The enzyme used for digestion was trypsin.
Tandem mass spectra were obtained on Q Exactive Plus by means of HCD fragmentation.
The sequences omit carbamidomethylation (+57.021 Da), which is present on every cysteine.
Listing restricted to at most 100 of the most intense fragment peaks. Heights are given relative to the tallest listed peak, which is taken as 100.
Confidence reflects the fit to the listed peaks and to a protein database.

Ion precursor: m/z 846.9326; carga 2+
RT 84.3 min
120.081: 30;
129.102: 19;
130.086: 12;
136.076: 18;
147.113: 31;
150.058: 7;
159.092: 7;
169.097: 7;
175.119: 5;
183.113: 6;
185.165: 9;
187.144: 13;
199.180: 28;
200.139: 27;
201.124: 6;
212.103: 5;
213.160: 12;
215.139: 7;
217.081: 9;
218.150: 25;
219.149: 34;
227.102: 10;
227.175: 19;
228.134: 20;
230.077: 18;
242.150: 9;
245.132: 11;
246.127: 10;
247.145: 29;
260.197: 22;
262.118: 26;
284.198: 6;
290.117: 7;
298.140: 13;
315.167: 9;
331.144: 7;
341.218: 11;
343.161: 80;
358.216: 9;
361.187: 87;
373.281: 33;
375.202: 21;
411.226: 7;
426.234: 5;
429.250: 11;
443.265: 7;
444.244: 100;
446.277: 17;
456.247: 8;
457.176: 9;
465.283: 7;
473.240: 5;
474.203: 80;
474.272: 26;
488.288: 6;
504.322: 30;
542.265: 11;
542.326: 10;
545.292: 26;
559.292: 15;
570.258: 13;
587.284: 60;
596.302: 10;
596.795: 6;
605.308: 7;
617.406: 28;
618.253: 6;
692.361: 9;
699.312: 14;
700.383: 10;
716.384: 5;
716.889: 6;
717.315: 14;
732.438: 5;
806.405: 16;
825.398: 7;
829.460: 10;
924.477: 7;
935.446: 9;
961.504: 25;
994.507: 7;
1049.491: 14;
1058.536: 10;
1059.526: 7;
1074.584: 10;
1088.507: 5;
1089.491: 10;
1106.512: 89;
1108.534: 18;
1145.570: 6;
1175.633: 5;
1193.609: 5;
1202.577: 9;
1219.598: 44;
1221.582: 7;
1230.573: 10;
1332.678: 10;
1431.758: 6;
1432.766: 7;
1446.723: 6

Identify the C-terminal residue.
Lysine, written K.

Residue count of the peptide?
It has 15 residues.

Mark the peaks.
147.113 (y1 +K), 218.150 (y2 +A), 444.244 (y4 +PE), 545.292 (y5 +T), 692.361 (y6 +F), 806.405 (y7 +N), 935.446 (y8 +E), 1049.491 (y9 +N), 1106.512 (y10 +G), 1219.598 (y11 +L), 1332.678 (y12 +L), 1446.723 (y13 +N), 247.145 (b2 +VF), 361.187 (b3 +N), 474.272 (b4 +L), 129.102 (y1-H2O), 130.086 (y1-NH3), 200.139 (y2-H2O), 201.124 (y2-NH3), 426.234 (y4-H2O), 1088.507 (y10-H2O), 1089.491 (y10-NH3), 1202.577 (y11-NH3), 219.149 (a2), 446.277 (a4), 284.198 (int LLG), 298.140 (int PEA), 341.218 (int NLL), 375.202 (int FNL), 488.288 (int FNLL), 120.081 (immonium F)

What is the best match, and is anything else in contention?
VFNLLGNENFTPEAK 0.99

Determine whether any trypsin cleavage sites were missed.
Zero missed sites.

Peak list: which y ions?
y1, y2, y4, y5, y6, y7, y8, y9, y10, y11, y12 and y13.

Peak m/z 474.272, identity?
The peak at m/z 474.272 belongs to b4, i.e. the first 4 residues (VFNL), charge 1+.